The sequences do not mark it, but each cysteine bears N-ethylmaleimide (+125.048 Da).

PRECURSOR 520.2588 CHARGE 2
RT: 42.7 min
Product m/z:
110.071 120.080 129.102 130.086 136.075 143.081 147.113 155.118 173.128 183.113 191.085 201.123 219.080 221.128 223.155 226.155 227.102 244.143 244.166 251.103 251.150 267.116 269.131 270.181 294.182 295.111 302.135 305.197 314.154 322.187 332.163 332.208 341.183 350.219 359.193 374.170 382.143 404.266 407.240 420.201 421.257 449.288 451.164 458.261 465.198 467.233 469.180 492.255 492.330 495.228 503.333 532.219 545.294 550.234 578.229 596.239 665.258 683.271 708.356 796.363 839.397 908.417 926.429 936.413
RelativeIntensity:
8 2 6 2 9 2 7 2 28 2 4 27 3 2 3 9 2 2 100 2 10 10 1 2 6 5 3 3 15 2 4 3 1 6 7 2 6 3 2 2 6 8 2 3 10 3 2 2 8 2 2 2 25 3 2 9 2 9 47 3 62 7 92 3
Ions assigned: 147.113 y1+, 244.166 y2+, 359.193 y3+, 458.261 y4+, 545.294 y5+, 708.356 y6+, 839.397 y7+, 420.201 y7++, 926.429 y8+, 201.123 b2+, 332.163 b3+, 495.228 b4+, 129.102 y1-H2O+, 130.086 y1-NH3+, 226.155 y2-H2O+, 341.183 y3-H2O+, 908.417 y8-H2O+, 183.113 b2-H2O+, 314.154 b3-H2O+, 173.128 a2+, 467.233 a4+, 191.085 internal-SM-CO, 219.080 internal-SM, 251.103 internal-YS, 267.116 internal-MY-CO, 295.111 internal-MY, 302.135 internal-SVD, 382.143 internal-SMY, 465.198 internal-YSVD, 136.075 immonium Y
Top candidate: ISMYSVDPK [0.99]
Calculated monoisotopic mass: 1038.5056 Da | Mass error: -2.4 ppm | Intensity explained: 80% | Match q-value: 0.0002 | Observed mass: 1038.503 Da | Order not fixed by the main ion series: none

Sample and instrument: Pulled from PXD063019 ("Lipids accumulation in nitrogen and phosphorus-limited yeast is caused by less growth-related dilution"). Species listed for the study: Yarrowia lipolytica and Rhodotorula toruloides. Recorded for this sample: strain: IFO0880; material: cells; method: label-free data-dependent acquisition, Orbitrap Fusion Lumos. For digestion, trypsin was used. Which fragmentation method? HCD.